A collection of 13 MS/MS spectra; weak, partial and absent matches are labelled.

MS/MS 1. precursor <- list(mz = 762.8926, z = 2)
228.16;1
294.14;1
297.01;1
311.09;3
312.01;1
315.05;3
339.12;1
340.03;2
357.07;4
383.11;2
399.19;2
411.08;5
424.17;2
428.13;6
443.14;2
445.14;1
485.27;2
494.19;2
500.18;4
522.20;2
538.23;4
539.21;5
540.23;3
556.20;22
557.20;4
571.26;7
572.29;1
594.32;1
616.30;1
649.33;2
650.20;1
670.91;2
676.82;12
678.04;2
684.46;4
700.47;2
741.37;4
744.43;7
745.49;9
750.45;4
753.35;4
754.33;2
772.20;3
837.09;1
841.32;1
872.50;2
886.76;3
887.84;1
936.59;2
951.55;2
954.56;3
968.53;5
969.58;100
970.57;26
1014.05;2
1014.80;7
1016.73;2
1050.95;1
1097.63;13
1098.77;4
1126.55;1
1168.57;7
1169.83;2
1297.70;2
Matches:
1. LNEAQPSTIATSMR[+6.0201]: 0.99
Peak assignments:
357.07 → b(3)
399.19 → y(3)
411.08 → b(4)-NH3
428.13 → b(4)
500.18 → y(4)
538.23 → b(5)-H2O
539.21 → b(5)-NH3
556.20 → b(5)
557.20 → b(5) isotope
571.26 → y(5)
572.29 → y(5) isotope
684.46 → y(6)
841.32 → b(8)
951.55 → y(9)-H2O
954.56 → b(9)
969.58 → y(9)
970.57 → y(9) isotope
1097.63 → y(10)
1098.77 → y(10) isotope
1126.55 → b(11)
1168.57 → y(11)

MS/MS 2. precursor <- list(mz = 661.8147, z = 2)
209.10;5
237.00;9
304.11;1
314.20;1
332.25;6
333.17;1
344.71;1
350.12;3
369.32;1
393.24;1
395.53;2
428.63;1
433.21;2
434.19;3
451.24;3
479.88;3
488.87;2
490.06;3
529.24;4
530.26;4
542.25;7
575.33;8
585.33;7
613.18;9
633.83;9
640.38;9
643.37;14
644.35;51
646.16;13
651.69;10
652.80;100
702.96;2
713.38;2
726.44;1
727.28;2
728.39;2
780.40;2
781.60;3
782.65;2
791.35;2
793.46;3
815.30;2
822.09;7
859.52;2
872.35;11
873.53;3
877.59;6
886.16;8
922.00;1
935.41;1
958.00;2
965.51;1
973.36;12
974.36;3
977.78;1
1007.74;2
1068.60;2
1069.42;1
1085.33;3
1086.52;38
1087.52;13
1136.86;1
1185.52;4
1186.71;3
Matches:
1. HVLTGSADNSC[+57.0215]R[+6.0201]: 0.99
Peak assignments:
209.10 → a(2)
237.00 → b(2)
332.25 → b(3)-H2O
350.12 → b(3)
433.21 → b(4)-H2O
434.19 → b(4)-NH3
451.24 → b(4)
542.25 → y(4)
652.80 → p-H2O^2+
728.39 → y(6)
872.35 → y(8)
873.53 → y(8) isotope
973.36 → y(9)
974.36 → y(9) isotope
1086.52 → y(10)
1087.52 → y(10) isotope
1185.52 → y(11)
1186.71 → y(11) isotope

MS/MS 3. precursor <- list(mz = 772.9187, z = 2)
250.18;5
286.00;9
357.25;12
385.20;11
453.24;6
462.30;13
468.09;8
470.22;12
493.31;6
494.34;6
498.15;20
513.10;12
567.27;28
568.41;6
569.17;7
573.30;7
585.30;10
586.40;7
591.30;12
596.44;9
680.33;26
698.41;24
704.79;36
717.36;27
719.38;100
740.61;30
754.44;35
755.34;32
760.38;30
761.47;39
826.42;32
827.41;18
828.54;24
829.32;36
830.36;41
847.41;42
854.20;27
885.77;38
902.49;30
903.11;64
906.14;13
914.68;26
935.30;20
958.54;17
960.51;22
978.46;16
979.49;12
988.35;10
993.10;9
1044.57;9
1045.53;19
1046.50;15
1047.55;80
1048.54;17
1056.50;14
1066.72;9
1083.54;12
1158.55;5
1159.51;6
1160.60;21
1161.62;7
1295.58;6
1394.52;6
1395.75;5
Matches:
1. LGDVISIQPC[+57.0215]PDVK[+4.0251]: 0.99
Peak assignments:
250.18 → y(2)
286.00 → b(3)
357.25 → a(4)
385.20 → b(4)
462.30 → y(4)
470.22 → a(5)
498.15 → b(5)
567.27 → b(6)-H2O
568.41 → b(6)-H2O isotope
585.30 → b(6)
680.33 → b(7)-H2O
698.41 → b(7)
719.38 → y(6)
826.42 → b(8)
827.41 → b(8) isotope
830.36 → y(7)-NH3
847.41 → y(7)
960.51 → y(8)
1047.55 → y(9)
1048.54 → y(9) isotope
1083.54 → b(10)
1160.60 → y(10)
1161.62 → y(10) isotope
1295.58 → b(12)

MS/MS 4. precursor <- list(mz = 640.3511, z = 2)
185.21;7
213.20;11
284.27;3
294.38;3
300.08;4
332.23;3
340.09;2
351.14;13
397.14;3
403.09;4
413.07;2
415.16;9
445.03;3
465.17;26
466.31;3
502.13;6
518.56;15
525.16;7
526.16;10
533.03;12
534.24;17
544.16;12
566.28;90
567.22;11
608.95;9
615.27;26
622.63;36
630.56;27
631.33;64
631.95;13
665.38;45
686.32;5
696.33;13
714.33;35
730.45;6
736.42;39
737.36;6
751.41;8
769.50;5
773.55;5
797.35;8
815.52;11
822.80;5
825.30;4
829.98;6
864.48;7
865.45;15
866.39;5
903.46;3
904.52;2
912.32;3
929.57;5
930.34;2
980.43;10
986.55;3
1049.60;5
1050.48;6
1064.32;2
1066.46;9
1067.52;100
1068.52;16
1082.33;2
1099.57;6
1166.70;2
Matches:
1. LVSDEAVTNGLR[+6.0201]: 0.99
Peak assignments:
185.21 → a(2)
213.20 → b(2)
300.08 → b(3)
351.14 → y(3)
397.14 → b(4)-H2O
415.16 → b(4)
465.17 → y(4)
466.31 → y(4) isotope
526.16 → b(5)-H2O
534.24 → y(10)^2+
544.16 → b(5)
566.28 → y(5)
567.22 → y(5) isotope
615.27 → b(6)
631.33 → p-H2O^2+
665.38 → y(6)
686.32 → a(7)
696.33 → b(7)-H2O
714.33 → b(7)
736.42 → y(7)
737.36 → y(7) isotope
797.35 → b(8)-H2O
815.52 → b(8)
865.45 → y(8)
866.39 → y(8) isotope
912.32 → b(9)-NH3
929.57 → b(9)
980.43 → y(9)
986.55 → b(10)
1049.60 → y(10)-H2O
1050.48 → y(10)-NH3
1067.52 → y(10)
1068.52 → y(10) isotope
1099.57 → b(11)
1166.70 → y(11)

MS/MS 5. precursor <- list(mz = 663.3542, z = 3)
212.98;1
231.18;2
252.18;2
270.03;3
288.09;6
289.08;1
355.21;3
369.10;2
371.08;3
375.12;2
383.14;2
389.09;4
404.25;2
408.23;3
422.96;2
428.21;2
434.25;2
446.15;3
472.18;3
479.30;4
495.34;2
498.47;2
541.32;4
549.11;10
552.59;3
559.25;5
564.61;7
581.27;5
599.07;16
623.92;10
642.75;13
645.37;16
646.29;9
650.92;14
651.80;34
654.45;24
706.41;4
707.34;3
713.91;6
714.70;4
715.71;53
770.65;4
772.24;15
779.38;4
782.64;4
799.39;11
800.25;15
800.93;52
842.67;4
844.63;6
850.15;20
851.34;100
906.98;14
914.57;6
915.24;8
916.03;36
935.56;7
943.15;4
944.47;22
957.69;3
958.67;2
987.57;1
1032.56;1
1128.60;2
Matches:
1. TGETGIEETILEGHLGVTK[+4.0251]: 0.99
Peak assignments:
252.18 → y(2)
270.03 → b(3)-H2O
288.09 → b(3)
371.08 → b(4)-H2O
389.09 → b(4)
408.23 → y(4)
428.21 → b(5)-H2O
446.15 → b(5)
479.30 → y(9)^2+
541.32 → b(6)-H2O
559.25 → b(6)
623.92 → y(18)-H2O^3+
650.92 → y(12)^2+
715.71 → y(13)^2+
772.24 → y(14)^2+
799.39 → b(8)-H2O
800.93 → y(15)^2+
844.63 → y(8)
851.34 → y(16)^2+
906.98 → y(17)-NH3^2+ or y(17)-H2O^2+
915.24 → y(17)^2+
944.47 → y(18)^2+
957.69 → y(9)

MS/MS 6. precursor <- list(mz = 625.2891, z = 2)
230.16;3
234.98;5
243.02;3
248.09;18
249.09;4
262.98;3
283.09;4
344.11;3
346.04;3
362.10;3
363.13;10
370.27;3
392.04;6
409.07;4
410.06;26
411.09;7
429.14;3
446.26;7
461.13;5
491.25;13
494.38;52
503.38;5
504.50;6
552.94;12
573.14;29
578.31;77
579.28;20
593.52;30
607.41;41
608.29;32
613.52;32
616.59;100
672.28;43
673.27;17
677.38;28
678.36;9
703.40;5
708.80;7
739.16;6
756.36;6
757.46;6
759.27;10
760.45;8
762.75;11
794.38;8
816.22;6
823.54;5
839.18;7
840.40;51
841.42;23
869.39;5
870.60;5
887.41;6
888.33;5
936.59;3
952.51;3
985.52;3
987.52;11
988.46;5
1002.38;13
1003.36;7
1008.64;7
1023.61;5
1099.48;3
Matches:
1. DFM[+15.9949]YVSQDPK[+4.0251]: 0.99
Peak assignments:
230.16 → y(2)-H2O
248.09 → y(2)
262.98 → b(2)
363.13 → y(3)
392.04 → b(3)-H2O
410.06 → b(3)
411.09 → b(3) isotope
491.25 → y(4)
494.38 → y(8)^2+
573.14 → b(4)
578.31 → y(5)
579.28 → y(5) isotope
616.59 → p-H2O^2+
672.28 → b(5)
673.27 → b(5) isotope
677.38 → y(6)
678.36 → y(6) isotope
759.27 → b(6)
840.40 → y(7)
841.42 → y(7) isotope
869.39 → b(7)-H2O
887.41 → b(7)
987.52 → y(8)
988.46 → y(8) isotope
1002.38 → b(8)
1003.36 → b(8) isotope
1099.48 → b(9)

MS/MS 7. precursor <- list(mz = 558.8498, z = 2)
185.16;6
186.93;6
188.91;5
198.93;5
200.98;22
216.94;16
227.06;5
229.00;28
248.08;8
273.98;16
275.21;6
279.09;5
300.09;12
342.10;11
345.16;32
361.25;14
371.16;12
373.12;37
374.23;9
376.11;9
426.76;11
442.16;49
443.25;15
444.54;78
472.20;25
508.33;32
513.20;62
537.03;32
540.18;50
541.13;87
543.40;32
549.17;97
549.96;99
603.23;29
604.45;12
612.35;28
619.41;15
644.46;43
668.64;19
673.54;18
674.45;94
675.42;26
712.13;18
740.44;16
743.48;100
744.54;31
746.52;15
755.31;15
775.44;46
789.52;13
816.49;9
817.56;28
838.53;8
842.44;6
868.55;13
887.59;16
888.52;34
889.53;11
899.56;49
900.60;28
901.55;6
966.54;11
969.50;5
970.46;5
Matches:
1. DAIAALGLLQK[+4.0251]: 0.70
2. another sequence or form: 0.30
Peak assignments:
186.93 → b(2)
279.09 → y(2)
300.09 → b(3)
371.16 → b(4)
442.16 → b(5)
443.25 → b(5) isotope
549.96 → p-H2O^2+
612.35 → b(7)
746.52 → y(7)
817.56 → y(8)
838.53 → b(9)
966.54 → b(10)

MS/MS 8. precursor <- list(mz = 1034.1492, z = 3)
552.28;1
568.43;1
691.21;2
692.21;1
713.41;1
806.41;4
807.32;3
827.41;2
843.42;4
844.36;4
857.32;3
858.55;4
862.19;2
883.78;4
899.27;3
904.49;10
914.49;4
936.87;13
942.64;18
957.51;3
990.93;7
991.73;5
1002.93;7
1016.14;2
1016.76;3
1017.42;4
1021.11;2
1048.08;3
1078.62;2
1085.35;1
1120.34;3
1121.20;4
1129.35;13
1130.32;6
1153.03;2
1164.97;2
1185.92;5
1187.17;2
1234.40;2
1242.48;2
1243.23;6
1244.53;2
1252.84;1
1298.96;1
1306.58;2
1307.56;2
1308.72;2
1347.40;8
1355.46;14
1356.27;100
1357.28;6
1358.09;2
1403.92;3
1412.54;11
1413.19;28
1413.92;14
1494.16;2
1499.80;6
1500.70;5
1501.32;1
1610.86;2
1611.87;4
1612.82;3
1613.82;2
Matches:
1. LYNPENIYLSEHGGGAGNNWASGFSQGEK[+4.0251]: 0.90
Peak assignments:
843.42 → y(8)
844.36 → b(7)
858.55 → b(16)^2+
904.49 → y(26)^3+
914.49 → y(9)
1129.35 → y(22)^2+ or b(21)^2+
1242.48 → y(24)^2+
1355.46 → y(26)^2+
1412.54 → y(27)^2+

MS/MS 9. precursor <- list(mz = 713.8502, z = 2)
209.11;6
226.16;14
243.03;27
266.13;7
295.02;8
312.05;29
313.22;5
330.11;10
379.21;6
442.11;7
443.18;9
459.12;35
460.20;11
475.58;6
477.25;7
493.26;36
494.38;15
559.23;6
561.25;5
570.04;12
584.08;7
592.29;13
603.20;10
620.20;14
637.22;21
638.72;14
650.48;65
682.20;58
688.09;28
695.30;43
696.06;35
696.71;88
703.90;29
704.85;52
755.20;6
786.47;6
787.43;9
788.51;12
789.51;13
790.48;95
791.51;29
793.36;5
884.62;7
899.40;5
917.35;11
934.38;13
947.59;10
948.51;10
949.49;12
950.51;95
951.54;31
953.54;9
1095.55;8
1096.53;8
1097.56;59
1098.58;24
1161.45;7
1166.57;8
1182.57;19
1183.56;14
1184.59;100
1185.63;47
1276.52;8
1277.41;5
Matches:
1. NQSFC[+57.0215]PTVNLDK[+4.0251]: 0.99
Peak assignments:
226.16 → b(2)-NH3
243.03 → b(2)
266.13 → y(2)
312.05 → b(3)-H2O
330.11 → b(3)
379.21 → y(3)
459.12 → b(4)-H2O
477.25 → b(4)
493.26 → y(4)
494.38 → y(4) isotope
592.29 → y(5)
620.20 → b(5)-NH3
637.22 → b(5)
704.85 → p-H2O^2+
790.48 → y(7)
791.51 → y(7) isotope
917.35 → b(8)-NH3
934.38 → b(8)
950.51 → y(8)
951.54 → y(8) isotope
1097.56 → y(9)
1098.58 → y(9) isotope
1161.45 → b(10)
1166.57 → y(10)-H2O
1184.59 → y(10)
1185.63 → y(10) isotope
1276.52 → b(11)
1277.41 → b(11) isotope

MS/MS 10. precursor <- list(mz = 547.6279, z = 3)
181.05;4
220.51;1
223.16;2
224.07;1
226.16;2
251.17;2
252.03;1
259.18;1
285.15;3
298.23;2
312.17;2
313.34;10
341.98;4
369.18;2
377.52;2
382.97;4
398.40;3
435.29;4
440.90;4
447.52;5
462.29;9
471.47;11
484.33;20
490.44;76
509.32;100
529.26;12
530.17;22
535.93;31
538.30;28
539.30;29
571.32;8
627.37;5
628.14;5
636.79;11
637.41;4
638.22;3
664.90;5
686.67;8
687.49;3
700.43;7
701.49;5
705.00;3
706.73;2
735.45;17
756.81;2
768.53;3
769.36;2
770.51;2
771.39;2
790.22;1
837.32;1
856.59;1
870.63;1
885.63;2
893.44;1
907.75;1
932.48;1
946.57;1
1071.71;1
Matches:
1. DGPVR[+6.0201]PQNAEEEK[+4.0251]R[+6.0201]: 0.99
Peak assignments:
181.05 → y(1)
313.34 → y(2)
369.18 → b(4)
462.29 → b(9)-H2O^2+
471.47 → b(9)^2+
484.33 → y(12)-H2O^3+
490.44 → y(12)^3+
509.32 → y(13)^3+
535.93 → b(10)^2+
571.32 → y(4)
636.79 → y(10)^2+
664.90 → b(12)^2+
686.67 → y(11)^2+
700.43 → y(5)
885.63 → y(7)

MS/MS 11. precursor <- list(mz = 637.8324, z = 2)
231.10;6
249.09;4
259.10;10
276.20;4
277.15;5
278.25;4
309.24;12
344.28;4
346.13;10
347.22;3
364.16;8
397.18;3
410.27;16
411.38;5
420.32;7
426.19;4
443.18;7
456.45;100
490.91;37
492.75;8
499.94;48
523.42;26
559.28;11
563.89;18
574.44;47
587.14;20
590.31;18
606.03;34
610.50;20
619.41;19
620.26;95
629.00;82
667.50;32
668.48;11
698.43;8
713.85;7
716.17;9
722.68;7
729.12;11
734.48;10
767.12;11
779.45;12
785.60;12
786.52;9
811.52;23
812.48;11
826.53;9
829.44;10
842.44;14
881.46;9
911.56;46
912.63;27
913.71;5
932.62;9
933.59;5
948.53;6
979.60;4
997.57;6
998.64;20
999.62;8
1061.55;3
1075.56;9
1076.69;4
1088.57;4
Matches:
1. EFSPFGSITSAK[+4.0251]: 0.99
Peak assignments:
249.09 → a(2)
259.10 → b(2)-H2O
277.15 → b(2)
309.24 → y(3)
346.13 → b(3)-H2O
364.16 → b(3)
410.27 → y(4)
411.38 → y(4) isotope
443.18 → b(4)-H2O
456.45 → y(9)^2+
490.91 → y(10)-H2O^2+
499.94 → y(10)^2+
523.42 → y(5)
590.31 → b(5)-H2O
610.50 → y(6)
629.00 → p-H2O^2+
667.50 → y(7)
668.48 → y(7) isotope
734.48 → b(7)-H2O
911.56 → y(9)
912.63 → y(9) isotope
948.53 → b(9)-H2O
998.64 → y(10)
999.62 → y(10) isotope

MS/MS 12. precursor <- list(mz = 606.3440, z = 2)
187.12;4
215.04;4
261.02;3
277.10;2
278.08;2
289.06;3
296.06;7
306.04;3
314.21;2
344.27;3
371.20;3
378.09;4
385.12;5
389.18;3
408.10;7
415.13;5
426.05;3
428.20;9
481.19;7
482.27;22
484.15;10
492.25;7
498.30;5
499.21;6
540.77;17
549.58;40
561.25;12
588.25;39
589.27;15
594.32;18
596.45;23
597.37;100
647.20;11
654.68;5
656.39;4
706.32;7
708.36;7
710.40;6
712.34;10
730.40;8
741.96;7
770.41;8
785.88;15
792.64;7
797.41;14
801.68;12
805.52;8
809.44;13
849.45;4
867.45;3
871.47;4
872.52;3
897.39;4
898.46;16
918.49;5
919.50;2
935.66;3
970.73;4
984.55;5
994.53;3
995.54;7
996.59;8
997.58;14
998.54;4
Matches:
1. ITVTSEVPFSK[+4.0251]: 0.99
Peak assignments:
187.12 → a(2)
215.04 → b(2)
314.21 → b(3)
385.12 → y(3)
482.27 → y(4)
540.77 → y(10)-H2O^2+
549.58 → y(10)^2+
597.37 → p-H2O^2+
710.40 → y(6)
712.34 → b(7)-H2O
730.40 → b(7)
797.41 → y(7)
809.44 → b(8)-H2O
898.46 → y(8)
997.58 → y(9)
998.54 → y(9) isotope

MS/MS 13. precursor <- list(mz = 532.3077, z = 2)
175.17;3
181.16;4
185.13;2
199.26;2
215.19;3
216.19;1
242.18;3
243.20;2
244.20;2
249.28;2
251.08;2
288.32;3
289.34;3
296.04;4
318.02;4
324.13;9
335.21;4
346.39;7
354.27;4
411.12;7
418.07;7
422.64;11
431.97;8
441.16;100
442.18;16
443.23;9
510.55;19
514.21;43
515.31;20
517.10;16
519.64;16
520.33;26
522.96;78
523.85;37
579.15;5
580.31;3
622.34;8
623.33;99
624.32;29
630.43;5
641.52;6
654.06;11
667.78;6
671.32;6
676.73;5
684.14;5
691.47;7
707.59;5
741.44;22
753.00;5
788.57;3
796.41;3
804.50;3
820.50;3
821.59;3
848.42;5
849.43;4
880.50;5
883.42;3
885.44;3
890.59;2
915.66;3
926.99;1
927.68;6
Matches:
1. VVFR[+6.0201]DPYR[+6.0201]: 0.80
2. another sequence or form: 0.20
Peak assignments:
441.16 → y(3)
442.18 → y(3) isotope
522.96 → p-H2O^2+
623.33 → b(5)
624.32 → b(5) isotope
848.42 → y(6)-NH3
849.43 → y(6)-NH3 isotope
883.42 → b(7)

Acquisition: The biological source of the sample is Homo sapiens. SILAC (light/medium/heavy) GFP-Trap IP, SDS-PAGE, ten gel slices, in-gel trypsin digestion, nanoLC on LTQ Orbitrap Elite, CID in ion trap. The proteins had been digested by trypsin. Instrument used: LTQ Orbitrap Elite. Low-resolution MS/MS; allow 0.5 m/z on fragment masses.